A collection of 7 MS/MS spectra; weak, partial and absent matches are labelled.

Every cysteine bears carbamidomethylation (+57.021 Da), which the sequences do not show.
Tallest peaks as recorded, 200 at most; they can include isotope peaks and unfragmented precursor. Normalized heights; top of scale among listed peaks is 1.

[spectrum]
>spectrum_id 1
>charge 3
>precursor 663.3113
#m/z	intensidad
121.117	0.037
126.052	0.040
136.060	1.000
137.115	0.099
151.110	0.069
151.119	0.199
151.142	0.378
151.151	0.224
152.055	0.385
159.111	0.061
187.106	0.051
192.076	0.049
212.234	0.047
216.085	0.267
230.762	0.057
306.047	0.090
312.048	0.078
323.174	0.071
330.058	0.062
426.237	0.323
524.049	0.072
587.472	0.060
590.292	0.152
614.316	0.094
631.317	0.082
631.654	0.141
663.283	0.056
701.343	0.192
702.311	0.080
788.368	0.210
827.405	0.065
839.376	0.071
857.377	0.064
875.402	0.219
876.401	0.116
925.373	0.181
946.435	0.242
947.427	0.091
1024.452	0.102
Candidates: unidentified

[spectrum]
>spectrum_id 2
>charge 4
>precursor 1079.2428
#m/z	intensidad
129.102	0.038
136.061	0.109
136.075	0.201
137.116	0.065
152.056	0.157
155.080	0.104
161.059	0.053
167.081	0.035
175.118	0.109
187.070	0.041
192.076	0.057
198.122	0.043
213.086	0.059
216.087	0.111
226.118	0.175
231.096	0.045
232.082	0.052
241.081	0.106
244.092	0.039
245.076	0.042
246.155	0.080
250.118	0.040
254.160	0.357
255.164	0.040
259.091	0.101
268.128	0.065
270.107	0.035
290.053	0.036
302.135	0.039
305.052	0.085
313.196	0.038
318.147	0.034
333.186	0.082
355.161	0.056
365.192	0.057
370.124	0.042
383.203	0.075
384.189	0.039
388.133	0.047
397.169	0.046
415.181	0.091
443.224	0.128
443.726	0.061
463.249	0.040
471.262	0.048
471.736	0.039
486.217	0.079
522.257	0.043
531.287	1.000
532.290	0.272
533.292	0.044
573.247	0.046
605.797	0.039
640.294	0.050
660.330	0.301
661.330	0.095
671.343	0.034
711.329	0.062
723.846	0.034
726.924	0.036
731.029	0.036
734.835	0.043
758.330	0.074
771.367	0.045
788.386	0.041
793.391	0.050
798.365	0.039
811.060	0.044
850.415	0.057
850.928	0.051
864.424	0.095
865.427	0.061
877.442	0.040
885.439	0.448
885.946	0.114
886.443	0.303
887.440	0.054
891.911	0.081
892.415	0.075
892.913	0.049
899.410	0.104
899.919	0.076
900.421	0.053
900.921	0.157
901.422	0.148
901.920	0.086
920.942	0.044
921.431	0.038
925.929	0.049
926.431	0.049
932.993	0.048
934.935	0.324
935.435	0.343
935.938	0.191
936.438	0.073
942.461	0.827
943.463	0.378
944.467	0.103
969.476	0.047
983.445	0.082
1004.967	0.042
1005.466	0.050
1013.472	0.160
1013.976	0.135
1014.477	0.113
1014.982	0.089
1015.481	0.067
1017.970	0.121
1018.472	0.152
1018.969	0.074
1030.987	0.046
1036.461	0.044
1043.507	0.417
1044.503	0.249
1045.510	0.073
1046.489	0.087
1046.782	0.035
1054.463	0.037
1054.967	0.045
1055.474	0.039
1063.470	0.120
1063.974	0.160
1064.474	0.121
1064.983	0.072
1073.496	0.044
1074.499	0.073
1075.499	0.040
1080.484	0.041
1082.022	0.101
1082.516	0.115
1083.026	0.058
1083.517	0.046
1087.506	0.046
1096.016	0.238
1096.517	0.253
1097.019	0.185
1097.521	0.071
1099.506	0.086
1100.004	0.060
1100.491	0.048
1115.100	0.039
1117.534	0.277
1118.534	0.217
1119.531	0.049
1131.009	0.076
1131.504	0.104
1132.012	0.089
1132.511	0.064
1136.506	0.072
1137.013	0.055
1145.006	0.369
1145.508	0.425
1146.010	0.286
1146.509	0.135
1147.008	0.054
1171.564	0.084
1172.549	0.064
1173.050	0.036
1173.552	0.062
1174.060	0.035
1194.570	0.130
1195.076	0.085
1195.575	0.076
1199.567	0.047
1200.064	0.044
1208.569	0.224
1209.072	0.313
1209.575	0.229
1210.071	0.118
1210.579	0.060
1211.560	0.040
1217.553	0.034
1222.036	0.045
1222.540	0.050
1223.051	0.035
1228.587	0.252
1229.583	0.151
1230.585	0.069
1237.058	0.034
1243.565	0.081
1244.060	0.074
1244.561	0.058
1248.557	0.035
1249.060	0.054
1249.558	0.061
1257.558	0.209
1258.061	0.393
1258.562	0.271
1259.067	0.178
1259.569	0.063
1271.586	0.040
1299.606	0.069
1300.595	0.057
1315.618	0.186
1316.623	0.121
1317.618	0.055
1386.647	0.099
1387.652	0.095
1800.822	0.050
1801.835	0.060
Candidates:
- RPEGPGAQAPSS[Phospho]PRVTEAPCYPGAPSTEASGQTGPQEPTSAR 80%
- RPEGPGAQAPS[Phospho]SPRVTEAPCYPGAPSTEASGQTGPQEPTSAR 20%
The doubt is over which residue is modified.
Peak assignments (best match): 175.118 -> y1 | 246.155 -> y2 | 333.186 -> y3 | 531.287 -> y5 | 660.330 -> y6 | 788.386 -> y7 | 885.439 -> y8 | 443.224 -> y8^2+ | 942.461 -> y9 | 471.736 -> y9^2+ | 1043.507 -> y10 | 522.257 -> y10^2+ | 1171.564 -> y11 | 1228.587 -> y12 | 1315.618 -> y13 | 1386.647 -> y14 | 1800.822 -> y18 | 900.921 -> y18^2+ | 1013.472 -> y21^2+ | 254.160 -> b2 | 383.203 -> b3 | 793.391 -> b8 | 864.424 -> b9 | 734.835 -> b14^2+ | 899.410 -> b17^2+ | 934.935 -> b18^2+ | 1063.470 -> b20^2+ | 1145.006 -> b21^2+ | 1222.036 -> b23^2+ | 1257.558 -> b24^2+ | 771.367 -> y7-NH3 | 1211.560 -> y12-NH3 | 605.797 -> y12-H2O^2+ | 891.911 -> y18-H2O^2+ | 1004.967 -> y21-NH3^2+ | 365.192 -> b3-H2O | 1117.534 -> b12-H3PO4 | 850.415 -> b17-H3PO4^2+ | 925.929 -> b18-H2O^2+ | 1054.463 -> b20-H2O^2+ | 1096.016 -> b21-H3PO4^2+ | 1208.569 -> b24-H3PO4^2+ | 1248.557 -> b24-H2O^2+ | 155.080 -> internal GP | 187.070 -> internal EG | 198.122 -> internal PQ-CO | 213.086 -> internal TE-H2O | 226.118 -> internal PQ | 231.096 -> internal TE | 302.135 -> internal TEA | 318.147 -> internal YPG | 355.161 -> internal PQE | 384.189 -> internal QAPS | 415.181 -> internal PSTE | 486.217 -> internal PSTEA | 573.247 -> internal PSTEAS | 640.294 -> internal PQEPTS | 136.075 -> Y immonium | 255.164 -> b2 13C | 443.726 -> y8^2+ 13C | 532.290 -> y5 13C | 533.292 -> y5 13C2 | 661.330 -> y6 13C | 850.928 -> b17-H3PO4^2+ 13C | 865.427 -> b9 13C | 886.443 -> y8 13C | 887.440 -> y8 13C2 | 892.415 -> y18-H2O^2+ 13C | 892.913 -> y18-H2O^2+ 13C2 | 899.919 -> b17^2+ 13C | 900.421 -> b17^2+ 13C2 | 901.422 -> y18^2+ 13C | 901.920 -> y18^2+ 13C2 | 926.431 -> b18-H2O^2+ 13C | 935.435 -> b18^2+ 13C | 935.938 -> b18^2+ 13C2 | 936.438 -> b18^2+ 13C3 | 943.463 -> y9 13C | 944.467 -> y9 13C2 | 1005.466 -> y21-NH3^2+ 13C | 1013.976 -> y21^2+ 13C | 1014.477 -> y21^2+ 13C2 | 1014.982 -> y21^2+ 13C3 | 1044.503 -> y10 13C | 1045.510 -> y10 13C2 | 1054.967 -> b20-H2O^2+ 13C | 1055.474 -> b20-H2O^2+ 13C2 | 1063.974 -> b20^2+ 13C | 1064.474 -> b20^2+ 13C2 | 1064.983 -> b20^2+ 13C3 | 1096.517 -> b21-H3PO4^2+ 13C | 1097.019 -> b21-H3PO4^2+ 13C2 | 1097.521 -> b21-H3PO4^2+ 13C3 | 1118.534 -> b12-H3PO4 13C | 1119.531 -> b12-H3PO4 13C2 | 1145.508 -> b21^2+ 13C | 1146.010 -> b21^2+ 13C2 | 1146.509 -> b21^2+ 13C3 | 1172.549 -> y11 13C | 1173.552 -> y11 13C2 | 1209.072 -> b24-H3PO4^2+ 13C | 1209.575 -> b24-H3PO4^2+ 13C2 | 1210.071 -> b24-H3PO4^2+ 13C3 | 1222.540 -> b23^2+ 13C | 1223.051 -> b23^2+ 13C2 | 1229.583 -> y12 13C | 1230.585 -> y12 13C2 | 1249.060 -> b24-H2O^2+ 13C | 1249.558 -> b24-H2O^2+ 13C2 | 1258.061 -> b24^2+ 13C | 1258.562 -> b24^2+ 13C2 | 1259.067 -> b24^2+ 13C3 | 1316.623 -> y13 13C | 1317.618 -> y13 13C2 | 1387.652 -> y14 13C | 1801.835 -> y18 13C

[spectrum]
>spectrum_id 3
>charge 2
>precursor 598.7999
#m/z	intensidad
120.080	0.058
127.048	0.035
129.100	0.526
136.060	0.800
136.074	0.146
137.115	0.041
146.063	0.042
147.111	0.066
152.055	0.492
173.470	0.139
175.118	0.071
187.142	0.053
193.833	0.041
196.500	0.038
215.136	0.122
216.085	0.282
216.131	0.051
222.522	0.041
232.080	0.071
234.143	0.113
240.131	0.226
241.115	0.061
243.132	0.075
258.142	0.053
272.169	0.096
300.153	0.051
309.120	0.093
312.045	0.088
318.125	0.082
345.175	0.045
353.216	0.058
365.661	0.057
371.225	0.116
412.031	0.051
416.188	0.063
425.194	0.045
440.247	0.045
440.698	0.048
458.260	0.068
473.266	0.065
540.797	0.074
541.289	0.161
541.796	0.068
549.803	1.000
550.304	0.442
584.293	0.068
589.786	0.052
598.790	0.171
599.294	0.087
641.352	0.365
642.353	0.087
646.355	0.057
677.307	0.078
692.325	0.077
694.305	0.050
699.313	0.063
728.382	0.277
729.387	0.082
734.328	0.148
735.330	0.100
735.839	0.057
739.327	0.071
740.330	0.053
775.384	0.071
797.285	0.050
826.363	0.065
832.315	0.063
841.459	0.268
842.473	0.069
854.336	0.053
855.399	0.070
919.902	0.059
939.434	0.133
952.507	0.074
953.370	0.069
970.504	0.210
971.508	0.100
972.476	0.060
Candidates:
- KELSPAGS[Phospho]ISK 50%
- KELSPAGSIS[Phospho]K 45%
The doubt is over which residue is modified.
Peak assignments (best match): 147.111 -> y1 | 234.143 -> y2 | 739.327 -> y7 | 826.363 -> y8 | 258.142 -> b2 | 371.225 -> b3 | 458.260 -> b4 | 129.100 -> y1-H2O | 216.131 -> y2-H2O | 473.266 -> y5-H3PO4 | 641.352 -> y7-H3PO4 | 728.382 -> y8-H3PO4 | 970.504 -> y10-H3PO4 | 240.131 -> b2-H2O | 241.115 -> b2-NH3 | 353.216 -> b3-H2O | 440.247 -> b4-H2O | 952.507 -> b10-H3PO4 | 549.803 -> parent-H3PO4^2+ | 589.786 -> parent-H2O^2+ | 598.790 -> parent^2+ | 215.136 -> internal EL-CO | 243.132 -> internal EL | 550.304 -> parent-H3PO4^2+ 13C | 599.294 -> parent^2+ 13C | 642.353 -> y7-H3PO4 13C | 729.387 -> y8-H3PO4 13C | 740.330 -> y7 13C | 971.508 -> y10-H3PO4 13C

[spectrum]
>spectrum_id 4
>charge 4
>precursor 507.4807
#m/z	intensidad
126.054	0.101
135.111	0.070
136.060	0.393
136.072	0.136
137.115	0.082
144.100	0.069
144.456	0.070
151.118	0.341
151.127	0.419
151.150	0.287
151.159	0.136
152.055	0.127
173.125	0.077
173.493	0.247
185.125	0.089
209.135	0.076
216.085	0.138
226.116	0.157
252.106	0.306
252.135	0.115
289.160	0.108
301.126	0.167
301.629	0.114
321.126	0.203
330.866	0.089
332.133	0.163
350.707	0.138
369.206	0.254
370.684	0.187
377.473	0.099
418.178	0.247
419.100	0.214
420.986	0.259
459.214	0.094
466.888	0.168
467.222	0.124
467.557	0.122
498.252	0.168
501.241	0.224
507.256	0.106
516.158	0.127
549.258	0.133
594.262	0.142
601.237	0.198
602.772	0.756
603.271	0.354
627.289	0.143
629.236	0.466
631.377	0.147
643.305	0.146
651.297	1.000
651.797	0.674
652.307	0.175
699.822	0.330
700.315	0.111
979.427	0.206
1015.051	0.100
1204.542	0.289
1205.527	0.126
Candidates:
- NHS[Phospho]PLPPPQTNHEEPSR[Label:13C(6)15N(4)] 99%
Mass error: +0.2 ppm
Bond coverage: 11 of 16
Peak assignments: 185.125 -> y1 | 369.206 -> y3 | 498.252 -> y4 | 627.289 -> y5 | 979.427 -> y8 | 1204.542 -> y10 | 602.772 -> y10^2+ | 651.297 -> y11^2+ | 699.822 -> y12^2+ | 466.888 -> y12^3+ | 252.106 -> b2 | 419.100 -> b3 | 516.158 -> b4 | 629.236 -> b5 | 594.262 -> y10-NH3^2+ | 321.126 -> b3-H3PO4 | 418.178 -> b4-H3PO4 | 601.237 -> a5 | 226.116 -> internal PQ | 467.222 -> y12^3+ 13C | 467.557 -> y12^3+ 13C2 | 603.271 -> y10^2+ 13C | 651.797 -> y11^2+ 13C | 652.307 -> y11^2+ 13C2 | 700.315 -> y12^2+ 13C | 1205.527 -> y10 13C

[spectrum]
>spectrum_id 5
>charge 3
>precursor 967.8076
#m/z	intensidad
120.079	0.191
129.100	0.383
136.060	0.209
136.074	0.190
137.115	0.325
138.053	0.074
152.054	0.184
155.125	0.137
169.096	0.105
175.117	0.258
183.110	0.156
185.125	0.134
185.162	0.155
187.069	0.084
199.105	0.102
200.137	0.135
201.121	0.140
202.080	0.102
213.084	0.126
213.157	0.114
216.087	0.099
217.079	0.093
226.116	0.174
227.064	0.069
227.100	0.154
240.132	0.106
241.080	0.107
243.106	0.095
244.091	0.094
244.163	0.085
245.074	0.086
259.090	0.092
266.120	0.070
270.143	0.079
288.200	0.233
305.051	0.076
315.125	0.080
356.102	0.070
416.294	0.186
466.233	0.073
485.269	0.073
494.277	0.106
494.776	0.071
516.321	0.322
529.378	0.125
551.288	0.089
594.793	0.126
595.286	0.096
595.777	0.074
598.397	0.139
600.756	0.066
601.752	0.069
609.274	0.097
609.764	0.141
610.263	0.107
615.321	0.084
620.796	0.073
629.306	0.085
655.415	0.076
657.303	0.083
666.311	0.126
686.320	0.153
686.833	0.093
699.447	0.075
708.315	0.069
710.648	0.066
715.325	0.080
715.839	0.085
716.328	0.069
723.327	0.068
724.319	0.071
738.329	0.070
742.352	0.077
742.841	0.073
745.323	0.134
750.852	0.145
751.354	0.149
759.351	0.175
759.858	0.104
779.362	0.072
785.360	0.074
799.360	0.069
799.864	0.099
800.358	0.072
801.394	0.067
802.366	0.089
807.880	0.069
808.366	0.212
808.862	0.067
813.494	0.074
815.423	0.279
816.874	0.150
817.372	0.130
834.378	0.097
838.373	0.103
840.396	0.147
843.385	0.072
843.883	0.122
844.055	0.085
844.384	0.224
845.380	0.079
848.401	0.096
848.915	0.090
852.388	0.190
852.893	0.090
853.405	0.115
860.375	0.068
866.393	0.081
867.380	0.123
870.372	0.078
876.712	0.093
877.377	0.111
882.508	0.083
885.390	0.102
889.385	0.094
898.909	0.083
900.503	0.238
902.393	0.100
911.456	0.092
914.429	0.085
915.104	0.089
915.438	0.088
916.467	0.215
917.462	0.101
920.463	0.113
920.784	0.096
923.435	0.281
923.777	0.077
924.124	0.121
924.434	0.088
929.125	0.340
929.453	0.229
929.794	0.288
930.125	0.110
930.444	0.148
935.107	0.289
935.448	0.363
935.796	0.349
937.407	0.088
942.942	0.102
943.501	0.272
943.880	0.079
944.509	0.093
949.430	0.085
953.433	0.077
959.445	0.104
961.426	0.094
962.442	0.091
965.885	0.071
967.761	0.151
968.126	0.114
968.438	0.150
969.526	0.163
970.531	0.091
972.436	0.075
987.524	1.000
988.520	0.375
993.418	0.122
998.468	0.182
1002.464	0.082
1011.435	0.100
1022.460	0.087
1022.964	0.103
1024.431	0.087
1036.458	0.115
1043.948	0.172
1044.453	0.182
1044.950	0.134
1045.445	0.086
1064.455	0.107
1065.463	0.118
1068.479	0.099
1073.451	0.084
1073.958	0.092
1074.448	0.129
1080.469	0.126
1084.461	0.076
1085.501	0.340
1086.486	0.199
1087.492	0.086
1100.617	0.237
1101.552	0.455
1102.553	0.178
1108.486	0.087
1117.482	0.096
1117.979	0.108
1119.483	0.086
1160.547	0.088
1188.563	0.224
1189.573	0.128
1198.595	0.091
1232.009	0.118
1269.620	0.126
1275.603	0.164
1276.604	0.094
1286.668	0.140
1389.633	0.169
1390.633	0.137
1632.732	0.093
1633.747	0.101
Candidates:
- VLFRPSDTANSSNQDALSSNTS[Phospho]LKLR 90%
Mass error: -0.7 ppm
Bond coverage: 19 of 25
Peak assignments: 175.117 -> y1 | 288.200 -> y2 | 416.294 -> y3 | 529.378 -> y4 | 911.456 -> y7 | 998.468 -> y8 | 1085.501 -> y9 | 1198.595 -> y10 | 1269.620 -> y11 | 993.418 -> y18^2+ | 1043.948 -> y19^2+ | 213.157 -> b2 | 516.321 -> b4 | 815.423 -> b7 | 916.467 -> b8 | 987.524 -> b9 | 494.277 -> b9^2+ | 1101.552 -> b10 | 551.288 -> b10^2+ | 1188.563 -> b11 | 594.793 -> b11^2+ | 1275.603 -> b12 | 1389.633 -> b13 | 759.351 -> b14^2+ | 1632.732 -> b15 | 816.874 -> b15^2+ | 852.388 -> b16^2+ | 200.137 -> y3-NH3^2+ | 598.397 -> y5-H3PO4 | 699.447 -> y6-H3PO4 | 813.494 -> y7-H3PO4 | 900.503 -> y8-H3PO4 | 1068.479 -> y9-NH3 | 1100.617 -> y10-H3PO4 | 1286.668 -> y12-H3PO4 | 848.401 -> y15-H2O^2+ | 848.915 -> y15-NH3^2+ | 949.430 -> y17-NH3^2+ | 969.526 -> b9-H2O | 485.269 -> b9-H2O^2+ | 629.306 -> b12-H2O^2+ | 686.320 -> b13-H2O^2+ | 686.833 -> b13-NH3^2+ | 750.852 -> b14-NH3^2+ | 807.880 -> b15-H2O^2+ | 808.366 -> b15-NH3^2+ | 843.385 -> b16-H2O^2+ | 843.883 -> b16-NH3^2+ | 185.162 -> a2 | 935.107 -> parent-H3PO4^3+ | 183.110 -> internal LS-H2O | 185.125 -> internal AL | 187.069 -> internal DA | 201.121 -> internal LS | 202.080 -> internal NS | 217.079 -> internal DT | 243.106 -> internal NQ | 244.091 -> internal QD | 315.125 -> internal QDA | 120.079 -> F immonium | 494.776 -> b9^2+ 13C | 595.286 -> b11^2+ 13C | 751.354 -> b14-NH3^2+ 13C | 759.858 -> b14^2+ 13C | 808.862 -> b15-NH3^2+ 13C | 817.372 -> b15^2+ 13C | 844.384 -> b16-NH3^2+ 13C | 852.893 -> b16^2+ 13C | 853.405 -> b16^2+ 13C2 | 917.462 -> b8 13C | 935.448 -> parent-H3PO4^3+ 13C | 935.796 -> parent-H3PO4^3+ 13C2 | 970.531 -> b9-H2O 13C | 988.520 -> b9 13C | 1044.453 -> y19^2+ 13C | 1044.950 -> y19^2+ 13C2 | 1045.445 -> y19^2+ 13C3 | 1102.553 -> b10 13C | 1189.573 -> b11 13C | 1276.604 -> b12 13C | 1390.633 -> b13 13C | 1633.747 -> b15 13C

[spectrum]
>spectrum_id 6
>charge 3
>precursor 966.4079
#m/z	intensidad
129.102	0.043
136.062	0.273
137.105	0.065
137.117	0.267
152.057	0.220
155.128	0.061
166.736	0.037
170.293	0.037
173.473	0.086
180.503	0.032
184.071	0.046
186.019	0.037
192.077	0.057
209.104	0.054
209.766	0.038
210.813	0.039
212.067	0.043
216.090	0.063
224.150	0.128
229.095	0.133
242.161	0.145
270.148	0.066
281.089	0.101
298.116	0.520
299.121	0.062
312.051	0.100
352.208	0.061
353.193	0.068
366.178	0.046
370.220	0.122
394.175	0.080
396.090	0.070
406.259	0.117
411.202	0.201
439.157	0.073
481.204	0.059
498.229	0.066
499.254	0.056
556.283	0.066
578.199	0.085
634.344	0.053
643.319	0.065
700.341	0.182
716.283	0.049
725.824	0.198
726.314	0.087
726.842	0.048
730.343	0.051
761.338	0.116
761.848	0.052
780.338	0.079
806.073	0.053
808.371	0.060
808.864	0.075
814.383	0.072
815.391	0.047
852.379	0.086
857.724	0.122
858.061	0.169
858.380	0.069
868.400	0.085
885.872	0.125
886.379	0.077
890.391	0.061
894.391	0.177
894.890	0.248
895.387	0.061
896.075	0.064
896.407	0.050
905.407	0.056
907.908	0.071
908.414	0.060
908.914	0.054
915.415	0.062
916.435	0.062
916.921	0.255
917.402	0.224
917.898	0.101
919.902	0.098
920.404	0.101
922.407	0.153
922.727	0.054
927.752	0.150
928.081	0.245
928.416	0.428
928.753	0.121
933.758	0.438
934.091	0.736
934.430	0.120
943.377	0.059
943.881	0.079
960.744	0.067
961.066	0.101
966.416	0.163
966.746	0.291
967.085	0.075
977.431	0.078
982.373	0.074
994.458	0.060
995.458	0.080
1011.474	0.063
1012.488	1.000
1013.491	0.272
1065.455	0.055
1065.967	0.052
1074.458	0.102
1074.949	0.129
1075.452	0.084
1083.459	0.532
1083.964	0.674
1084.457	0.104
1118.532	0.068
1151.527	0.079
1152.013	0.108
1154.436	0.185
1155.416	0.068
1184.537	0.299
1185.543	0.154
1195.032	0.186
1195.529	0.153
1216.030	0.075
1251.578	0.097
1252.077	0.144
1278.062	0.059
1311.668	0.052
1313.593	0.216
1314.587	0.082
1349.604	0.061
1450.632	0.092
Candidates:
- NNS[Phospho]LSK[Label:13C(6)15N(2)]PDDSTEAHEGDPTNGSGEQSK[Label:13C(6)15N(2)] 99%
Mass error: +1.8 ppm
Bond coverage: 19 of 26
Peak assignments: 155.128 -> y1 | 242.161 -> y2 | 370.220 -> y3 | 556.283 -> y5 | 643.319 -> y6 | 700.341 -> y7 | 814.383 -> y8 | 1012.488 -> y10 | 1184.537 -> y12 | 1313.593 -> y13 | 1450.632 -> y14 | 725.824 -> y14^2+ | 761.338 -> y15^2+ | 919.902 -> y18^2+ | 1083.459 -> y21^2+ | 1151.527 -> y22^2+ | 1195.032 -> y23^2+ | 1251.578 -> y24^2+ | 890.391 -> y25^3+ | 229.095 -> b2 | 396.090 -> b3 | 885.872 -> b16^2+ | 943.377 -> b17^2+ | 137.117 -> y1-H2O | 224.150 -> y2-H2O | 352.208 -> y3-H2O | 353.193 -> y3-NH3 | 995.458 -> y10-NH3 | 1074.458 -> y21-H2O^2+ | 212.067 -> b2-NH3 | 298.116 -> b3-H3PO4 | 411.202 -> b4-H3PO4 | 498.229 -> b5-H3PO4 | 578.199 -> b5-H2O | 634.344 -> b6-H3PO4 | 1349.604 -> b13-H3PO4 | 808.371 -> b15-H3PO4^2+ | 894.391 -> b17-H3PO4^2+ | 933.758 -> parent-H3PO4^3+ | 960.744 -> parent-NH3^3+ | 966.416 -> parent^3+ | 209.104 -> internal AH | 281.089 -> internal S[Phospho]L | 439.157 -> internal HEGD | 299.121 -> b3-H3PO4 13C | 726.314 -> y14^2+ 13C | 761.848 -> y15^2+ 13C | 808.864 -> b15-H3PO4^2+ 13C | 815.391 -> y8 13C | 886.379 -> b16^2+ 13C | 894.890 -> b17-H3PO4^2+ 13C | 895.387 -> b17-H3PO4^2+ 13C2 | 920.404 -> y18^2+ 13C | 934.091 -> parent-H3PO4^3+ 13C | 934.430 -> parent-H3PO4^3+ 13C2 | 943.881 -> b17^2+ 13C | 961.066 -> parent-NH3^3+ 13C | 966.746 -> parent^3+ 13C | 967.085 -> parent^3+ 13C2 | 1013.491 -> y10 13C | 1074.949 -> y21-H2O^2+ 13C | 1075.452 -> y21-H2O^2+ 13C2 | 1083.964 -> y21^2+ 13C | 1084.457 -> y21^2+ 13C2 | 1152.013 -> y22^2+ 13C | 1185.543 -> y12 13C | 1195.529 -> y23^2+ 13C | 1252.077 -> y24^2+ 13C | 1314.587 -> y13 13C

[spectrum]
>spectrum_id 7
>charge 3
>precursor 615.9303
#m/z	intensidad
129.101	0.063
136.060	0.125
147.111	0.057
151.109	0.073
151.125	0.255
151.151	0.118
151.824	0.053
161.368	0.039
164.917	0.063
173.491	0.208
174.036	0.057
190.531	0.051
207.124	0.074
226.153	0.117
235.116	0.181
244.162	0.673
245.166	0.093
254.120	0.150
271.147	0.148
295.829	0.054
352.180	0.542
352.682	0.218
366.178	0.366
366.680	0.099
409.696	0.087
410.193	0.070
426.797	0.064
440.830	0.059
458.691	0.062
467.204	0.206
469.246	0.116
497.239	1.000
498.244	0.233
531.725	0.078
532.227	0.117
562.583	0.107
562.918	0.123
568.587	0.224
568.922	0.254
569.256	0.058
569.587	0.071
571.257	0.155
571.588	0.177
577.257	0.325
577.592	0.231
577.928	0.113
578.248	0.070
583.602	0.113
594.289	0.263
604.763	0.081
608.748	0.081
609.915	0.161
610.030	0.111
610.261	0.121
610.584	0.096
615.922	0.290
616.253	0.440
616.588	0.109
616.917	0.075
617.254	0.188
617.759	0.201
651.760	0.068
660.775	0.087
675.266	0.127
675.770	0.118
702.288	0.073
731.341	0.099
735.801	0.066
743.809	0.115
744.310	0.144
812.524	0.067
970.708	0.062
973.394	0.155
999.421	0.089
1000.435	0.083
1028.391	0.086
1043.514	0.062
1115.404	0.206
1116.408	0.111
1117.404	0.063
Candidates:
- NRPEPHSDENGS[Phospho]TTPK 40%
- NRPEPHSDENGSTT[Phospho]PK 40%
- NRPEPHSDENGST[Phospho]TPK 15%
The doubt is over which residue is modified.
Peak assignments (best match): 147.111 -> y1 | 244.162 -> y2 | 1028.391 -> y9 | 1115.404 -> y10 | 675.266 -> y12^2+ | 271.147 -> b2 | 497.239 -> b4 | 594.289 -> b5 | 731.341 -> b6 | 366.178 -> b6^2+ | 409.696 -> b7^2+ | 467.204 -> b8^2+ | 531.725 -> b9^2+ | 129.101 -> y1-H2O | 226.153 -> y2-H2O | 254.120 -> b2-NH3 | 577.257 -> b5-NH3 | 458.691 -> b8-NH3^2+ | 608.748 -> b11-NH3^2+ | 651.760 -> b12-H3PO4^2+ | 702.288 -> b13-H3PO4^2+ | 469.246 -> a4 | 609.915 -> parent-H2O^3+ | 615.922 -> parent^3+ | 207.124 -> internal PH-CO | 235.116 -> internal PH | 245.166 -> y2 13C | 366.680 -> b6^2+ 13C | 410.193 -> b7^2+ 13C | 498.244 -> b4 13C | 616.253 -> parent^3+ 13C | 616.588 -> parent^3+ 13C2 | 616.917 -> parent^3+ 13C3 | 675.770 -> y12^2+ 13C | 1116.408 -> y10 13C | 1117.404 -> y10 13C2

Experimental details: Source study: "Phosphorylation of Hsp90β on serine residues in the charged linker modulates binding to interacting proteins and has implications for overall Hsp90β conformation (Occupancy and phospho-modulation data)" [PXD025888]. Sample: Homo sapiens. These spectra were measured on Orbitrap Fusion.